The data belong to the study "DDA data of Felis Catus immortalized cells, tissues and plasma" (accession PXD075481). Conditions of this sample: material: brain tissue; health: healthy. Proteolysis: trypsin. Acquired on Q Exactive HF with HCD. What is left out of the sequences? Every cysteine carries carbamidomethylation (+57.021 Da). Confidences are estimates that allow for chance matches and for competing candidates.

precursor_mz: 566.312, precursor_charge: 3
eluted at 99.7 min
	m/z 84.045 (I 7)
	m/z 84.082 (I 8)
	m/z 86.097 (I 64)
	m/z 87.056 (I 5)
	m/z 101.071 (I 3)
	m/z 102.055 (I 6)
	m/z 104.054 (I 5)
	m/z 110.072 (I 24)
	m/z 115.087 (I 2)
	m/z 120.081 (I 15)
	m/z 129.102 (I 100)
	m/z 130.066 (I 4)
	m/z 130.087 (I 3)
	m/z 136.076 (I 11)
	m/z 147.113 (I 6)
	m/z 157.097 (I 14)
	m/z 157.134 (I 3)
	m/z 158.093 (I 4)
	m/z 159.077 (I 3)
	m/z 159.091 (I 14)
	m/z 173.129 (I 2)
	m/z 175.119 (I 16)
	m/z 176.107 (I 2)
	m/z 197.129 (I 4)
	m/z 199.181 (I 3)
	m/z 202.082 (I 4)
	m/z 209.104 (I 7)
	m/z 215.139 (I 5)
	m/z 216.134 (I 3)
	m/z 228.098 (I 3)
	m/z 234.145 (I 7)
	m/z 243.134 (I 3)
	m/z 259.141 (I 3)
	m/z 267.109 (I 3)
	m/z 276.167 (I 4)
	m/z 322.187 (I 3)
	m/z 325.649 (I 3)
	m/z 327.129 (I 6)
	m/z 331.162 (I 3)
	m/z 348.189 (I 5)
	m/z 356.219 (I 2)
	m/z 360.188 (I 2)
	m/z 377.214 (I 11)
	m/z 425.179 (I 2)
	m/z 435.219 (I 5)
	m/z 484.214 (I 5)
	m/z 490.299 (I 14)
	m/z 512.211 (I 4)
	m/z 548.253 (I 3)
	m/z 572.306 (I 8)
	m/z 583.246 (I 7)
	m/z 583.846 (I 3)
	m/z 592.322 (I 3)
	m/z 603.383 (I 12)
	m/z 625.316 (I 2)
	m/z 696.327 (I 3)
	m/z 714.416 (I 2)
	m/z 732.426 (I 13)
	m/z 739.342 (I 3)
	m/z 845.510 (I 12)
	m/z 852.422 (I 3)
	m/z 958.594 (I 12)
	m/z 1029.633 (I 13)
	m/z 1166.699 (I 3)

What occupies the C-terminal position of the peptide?
That is arginine (R).

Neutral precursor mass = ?
1695.914 Da = 3 × (m/z − 1.00728).

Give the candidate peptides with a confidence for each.
GVGTSEHALIEILTTR
Est. probability: 99%

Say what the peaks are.
a2 at 129.10, imm(L/I) at 86.10, imm(H) at 110.07, y1 at 175.12, b2 at 157.10, y4 at 490.30, y6 at 732.43, y9 at 1029.63, y8 at 958.59, y5 at 603.38, y7 at 845.51, y3 at 377.21, internal-HA at 209.10, imm(E-H2O) at 84.05, imm(E) at 102.06, internal-LT at 215.14, y1-NH3 at 158.09, y2 at 276.17, internal-LT-H2O at 197.13, y10^2+ at 583.85, internal-IE at 243.13, b9 at 852.42, b7-H2O^2+ at 325.65, internal-HAL at 322.19, internal-GT at 159.08, y2-NH3 at 259.14, internal-EH at 267.11, b8 at 739.34, y10 at 1166.70, y3-NH3 at 360.19, internal-LIE at 356.22, internal-SEHA at 425.18, y6-H2O at 714.42

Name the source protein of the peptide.
Annexin (ANXA3, A0ABI7Z9A7), residues 251 to 266.